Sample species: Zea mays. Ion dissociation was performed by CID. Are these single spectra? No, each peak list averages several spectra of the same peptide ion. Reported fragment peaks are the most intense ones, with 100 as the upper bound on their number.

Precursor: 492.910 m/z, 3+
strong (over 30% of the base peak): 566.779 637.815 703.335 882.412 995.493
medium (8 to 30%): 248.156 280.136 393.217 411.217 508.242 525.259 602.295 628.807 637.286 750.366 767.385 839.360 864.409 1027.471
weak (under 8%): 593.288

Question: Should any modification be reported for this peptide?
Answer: Negative.

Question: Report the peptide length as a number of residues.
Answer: Its length is 13 residues.

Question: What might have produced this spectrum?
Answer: AMAAHLDELNYTK
Conf.: confident, 99%

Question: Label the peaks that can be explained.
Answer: y2 at 248.156; internal AAH at 280.136; internal AAHL at 393.217; y3 at 411.217; y4 at 525.259; y9++ at 566.779; y10-H2O++ at 593.288; y10++ at 602.295; y11-H2O++ at 628.807; y11++ at 637.815; y12++ at 703.335; y6-NH3 at 750.366; y6 at 767.385; b8 at 839.360; y7-H2O at 864.409; y7 at 882.412; y8 at 995.493

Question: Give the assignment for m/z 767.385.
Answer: At m/z 767.385 the ion is y6, which denotes the last 6 residues (ELNYTK), charge 1+.

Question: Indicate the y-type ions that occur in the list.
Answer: y2, y3, y4, y6, y7, y8, y9, y10, y11 and y12.

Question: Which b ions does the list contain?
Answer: b8.